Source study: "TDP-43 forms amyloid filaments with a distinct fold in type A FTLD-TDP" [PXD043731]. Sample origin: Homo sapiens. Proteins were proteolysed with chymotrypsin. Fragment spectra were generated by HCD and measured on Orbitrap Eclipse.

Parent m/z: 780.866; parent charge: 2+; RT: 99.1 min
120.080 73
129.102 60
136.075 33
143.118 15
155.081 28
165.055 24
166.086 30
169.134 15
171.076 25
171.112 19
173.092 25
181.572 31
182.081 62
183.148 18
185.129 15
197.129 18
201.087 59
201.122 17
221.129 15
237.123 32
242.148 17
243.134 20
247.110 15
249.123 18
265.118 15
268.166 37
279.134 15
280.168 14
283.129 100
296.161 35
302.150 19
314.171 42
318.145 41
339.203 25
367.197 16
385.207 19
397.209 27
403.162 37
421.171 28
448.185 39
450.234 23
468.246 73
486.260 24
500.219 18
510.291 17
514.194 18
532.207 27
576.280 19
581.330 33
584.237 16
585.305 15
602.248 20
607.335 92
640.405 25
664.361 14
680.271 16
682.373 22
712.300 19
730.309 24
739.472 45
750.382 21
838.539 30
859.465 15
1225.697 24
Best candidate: EALATITMQDGFTY - 0.99
Chemical formula: C69H105N15O24S
Monoisotopic mass: 1559.7178 Da
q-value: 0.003
From protein: Myelin and lymphocyte protein (MAL, P21145)
Protein positions: 106-119
Taxon: Homo sapiens
Ion assignments: 120.080 F immonium | 136.075 Y immonium | 173.092 a2 | 182.081 y1 | 201.087 b2 | 265.118 y2-H2O | 283.129 y2 | 296.161 b3-H2O | 314.171 b3 | 367.197 b4-H2O | 385.207 b4 | 421.171 int DGFT | 448.185 int QDGF | 468.246 b5-H2O | 486.260 b5 | 581.330 b6-H2O | 584.237 y5-H2O | 602.248 y5 | 682.373 b7-H2O | 712.300 y6-H2O | 730.309 y6